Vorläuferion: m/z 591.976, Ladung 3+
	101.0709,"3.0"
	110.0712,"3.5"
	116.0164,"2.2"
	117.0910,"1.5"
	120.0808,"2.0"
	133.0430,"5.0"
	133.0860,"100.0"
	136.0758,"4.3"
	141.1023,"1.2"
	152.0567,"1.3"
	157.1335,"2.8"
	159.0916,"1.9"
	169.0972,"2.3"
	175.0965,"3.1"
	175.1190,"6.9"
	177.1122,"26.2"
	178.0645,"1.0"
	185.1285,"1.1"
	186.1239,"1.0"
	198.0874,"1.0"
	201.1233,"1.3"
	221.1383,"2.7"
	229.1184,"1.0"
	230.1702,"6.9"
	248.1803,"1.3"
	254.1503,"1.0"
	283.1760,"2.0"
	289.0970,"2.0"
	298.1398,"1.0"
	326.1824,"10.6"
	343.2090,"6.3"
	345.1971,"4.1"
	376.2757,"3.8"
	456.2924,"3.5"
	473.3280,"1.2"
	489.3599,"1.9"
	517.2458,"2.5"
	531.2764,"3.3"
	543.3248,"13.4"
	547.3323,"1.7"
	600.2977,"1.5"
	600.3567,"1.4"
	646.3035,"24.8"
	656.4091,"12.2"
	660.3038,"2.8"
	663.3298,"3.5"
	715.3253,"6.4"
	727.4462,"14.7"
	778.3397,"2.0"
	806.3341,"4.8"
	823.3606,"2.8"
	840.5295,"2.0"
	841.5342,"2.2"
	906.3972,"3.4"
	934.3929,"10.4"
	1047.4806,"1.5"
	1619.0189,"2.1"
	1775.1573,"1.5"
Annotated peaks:
175.1190	y1 +R
343.2090	y3 +PA
456.2924	y4 +L
543.3248	y5 +S
656.4091	y6 +L
727.4462	y7 +A
840.5295	y8 +L
345.1971	b1 +[+229.1629]-D
531.2764	b2 +W
646.3035	b3 +D
806.3341	b4 +C[+57.0215]
934.3929	b5 +Q
1047.4806	b6 +L
326.1824	y3-17
778.3397	a4
906.3972	a5
101.0709	imm. Q
133.0430	imm. C(cam)
159.0916	imm. W
230.1702	whole tag
Candidate: [+229.1629]-DWDC[+57.0215]QLALSLPAR (prob. 0.99)
Modifications: a TMT 6/10/11-plex tag on the N-terminus and carbamidomethylation on C4
Chemical formula: C75[13C]4H125N20[15N]O23S
Calculated monoisotopic mass: 1772.9082 Da
Share of listed intensity explained: 41%
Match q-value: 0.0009
Protein: IgGFc-binding protein (FCGBP, Q9Y6R7)
Residues: 590-602
Organism: Homo sapiens
Neutral mass: 1772.906 Da
Termini: one end was not made by the enzyme
Order taken from the database: P11-A12

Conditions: Sampled organism(s): Homo sapiens. Experimental condition: material: esophageal biopsy; multiplexed: Barrett's esophagus, paired adjacent normal and non-Barrett's control biopsies. Digestion of the proteins employed trypsin. Data acquired on Q Exactive HF-X. Multiply charged fragments may be listed at their singly charged m/z, since the data were charge-deconvoluted.